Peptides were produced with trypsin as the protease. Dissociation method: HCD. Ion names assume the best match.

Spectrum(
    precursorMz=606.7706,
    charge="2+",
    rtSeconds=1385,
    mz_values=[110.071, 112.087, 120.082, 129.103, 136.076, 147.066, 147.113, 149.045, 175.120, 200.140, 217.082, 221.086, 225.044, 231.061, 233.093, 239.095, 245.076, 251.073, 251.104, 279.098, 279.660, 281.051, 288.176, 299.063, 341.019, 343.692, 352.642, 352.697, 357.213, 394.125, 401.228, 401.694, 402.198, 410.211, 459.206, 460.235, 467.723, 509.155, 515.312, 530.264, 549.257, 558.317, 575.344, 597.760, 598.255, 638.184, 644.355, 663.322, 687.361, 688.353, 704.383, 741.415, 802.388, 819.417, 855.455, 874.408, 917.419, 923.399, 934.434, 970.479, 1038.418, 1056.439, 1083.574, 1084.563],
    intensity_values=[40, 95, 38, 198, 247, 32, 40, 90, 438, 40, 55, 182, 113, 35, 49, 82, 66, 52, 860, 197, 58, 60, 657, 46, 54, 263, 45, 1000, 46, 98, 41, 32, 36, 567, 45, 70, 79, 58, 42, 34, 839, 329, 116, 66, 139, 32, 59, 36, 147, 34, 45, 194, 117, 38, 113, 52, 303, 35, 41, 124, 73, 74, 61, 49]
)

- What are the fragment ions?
  m/z 175.12: y1
m/z 575.34: y4
m/z 288.18: y4^2
m/z 704.38: y5
m/z 352.70: y5^2
m/z 819.42: y6
m/z 410.21: y6^2
m/z 934.43: y7
m/z 467.72: y7^2
m/z 549.26: y8^2
m/z 279.10: b2
m/z 394.13: b3
m/z 509.16: b4
m/z 1038.42: b8
m/z 558.32: y4-NH3
m/z 279.66: y4-NH3^2
m/z 687.36: y5-NH3
m/z 343.69: y5-H2O^2
m/z 802.39: y6-NH3
m/z 401.69: y6-NH3^2
m/z 917.42: y7-NH3
m/z 459.21: y7-NH3^2
m/z 251.10: a2
m/z 597.76: p-H2O^2
m/z 598.26: p-NH3^2
m/z 217.08: internal DE-CO
m/z 231.06: internal DD
m/z 245.08: internal DE
m/z 112.09: imm. R-NH3
m/z 120.08: imm. F
m/z 136.08: imm. Y

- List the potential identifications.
  DYDDEPFRR, probability 0.99

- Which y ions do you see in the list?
  y1, y4, y5, y6, y7 and y8.

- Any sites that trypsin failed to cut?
  1 left uncut: after R8.